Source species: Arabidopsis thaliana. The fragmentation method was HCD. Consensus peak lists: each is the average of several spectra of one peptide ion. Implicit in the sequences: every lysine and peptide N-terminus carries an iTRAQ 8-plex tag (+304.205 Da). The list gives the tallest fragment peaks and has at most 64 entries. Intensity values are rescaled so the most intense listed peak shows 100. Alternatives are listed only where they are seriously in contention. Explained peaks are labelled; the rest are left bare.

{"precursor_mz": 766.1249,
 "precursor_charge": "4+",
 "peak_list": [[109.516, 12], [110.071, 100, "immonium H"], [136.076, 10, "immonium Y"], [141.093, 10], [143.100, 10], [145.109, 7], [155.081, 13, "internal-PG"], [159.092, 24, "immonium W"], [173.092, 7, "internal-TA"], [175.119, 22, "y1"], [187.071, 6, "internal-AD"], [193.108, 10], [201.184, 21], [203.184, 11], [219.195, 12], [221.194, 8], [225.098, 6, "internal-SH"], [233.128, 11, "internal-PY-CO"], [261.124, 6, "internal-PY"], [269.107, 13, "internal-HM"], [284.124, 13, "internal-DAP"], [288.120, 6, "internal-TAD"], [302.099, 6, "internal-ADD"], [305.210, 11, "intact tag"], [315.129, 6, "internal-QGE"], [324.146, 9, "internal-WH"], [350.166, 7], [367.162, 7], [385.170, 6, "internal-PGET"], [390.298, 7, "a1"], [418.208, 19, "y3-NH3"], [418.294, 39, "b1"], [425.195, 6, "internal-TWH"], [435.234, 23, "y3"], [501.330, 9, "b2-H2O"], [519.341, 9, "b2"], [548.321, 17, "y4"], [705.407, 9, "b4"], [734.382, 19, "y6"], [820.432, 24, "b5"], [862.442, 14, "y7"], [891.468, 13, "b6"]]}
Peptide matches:
- ITADDAPGETWHMVFSHQGEIPYR 0.90
Mods: only the fixed ones | Explained intensity: 81% | Backbone bonds with an ion: 10 of 23 | Source protein: Ferredoxin--NADP reductase, leaf isozyme 2, chloroplastic (LFNR2, Q8W493) | Position in protein: 103-126 | Protein's organism: Arabidopsis thaliana | Residues the ladder does not order: A3-D4, P7-H17, G19-E20, P22-Y23